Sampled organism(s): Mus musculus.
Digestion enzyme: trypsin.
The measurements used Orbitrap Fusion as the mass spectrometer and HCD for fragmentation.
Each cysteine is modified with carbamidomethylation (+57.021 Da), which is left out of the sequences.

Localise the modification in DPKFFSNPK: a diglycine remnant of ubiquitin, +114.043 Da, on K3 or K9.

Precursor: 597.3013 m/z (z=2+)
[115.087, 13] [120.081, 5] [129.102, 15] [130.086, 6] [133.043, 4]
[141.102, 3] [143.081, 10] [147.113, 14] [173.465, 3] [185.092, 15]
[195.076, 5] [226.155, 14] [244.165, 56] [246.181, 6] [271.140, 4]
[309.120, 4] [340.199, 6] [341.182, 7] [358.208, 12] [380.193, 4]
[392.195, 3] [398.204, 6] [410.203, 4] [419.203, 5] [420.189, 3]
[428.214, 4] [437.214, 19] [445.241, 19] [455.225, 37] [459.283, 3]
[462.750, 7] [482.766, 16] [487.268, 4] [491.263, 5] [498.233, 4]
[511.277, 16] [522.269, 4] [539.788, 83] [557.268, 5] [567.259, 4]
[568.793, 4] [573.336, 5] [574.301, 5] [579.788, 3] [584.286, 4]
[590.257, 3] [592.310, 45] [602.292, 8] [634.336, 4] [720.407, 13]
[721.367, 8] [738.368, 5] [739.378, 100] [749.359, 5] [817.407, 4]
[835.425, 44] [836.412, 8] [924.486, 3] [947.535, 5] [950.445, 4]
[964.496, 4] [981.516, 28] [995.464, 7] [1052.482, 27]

The modification lies on K3, hence DPK(gg)FFSNPK. The observation of y2 at 244.165, y5 at 592.310 and y6 at 739.378 is consistent with K3 and inconsistent with K9.

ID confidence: 0.99
Annotated peaks:
147.113 → y1
244.165 → y2
358.208 → y3
445.241 → y4
592.310 → y5
739.378 → y6
981.516 → y7
491.263 → y7++
539.788 → y8++
455.225 → b3
602.292 → b4
749.359 → b5
950.445 → b7
129.102 → y1-H2O
130.086 → y1-NH3
226.155 → y2-H2O
340.199 → y3-H2O
341.182 → y3-NH3
428.214 → y4-NH3
574.301 → y5-H2O
721.367 → y6-H2O
964.496 → y7-NH3
195.076 → b2-H2O
437.214 → b3-H2O
584.286 → b4-H2O
185.092 → a2
487.268 → internal-PK(gg)F
634.336 → internal-PK(gg)FF
120.081 → imm F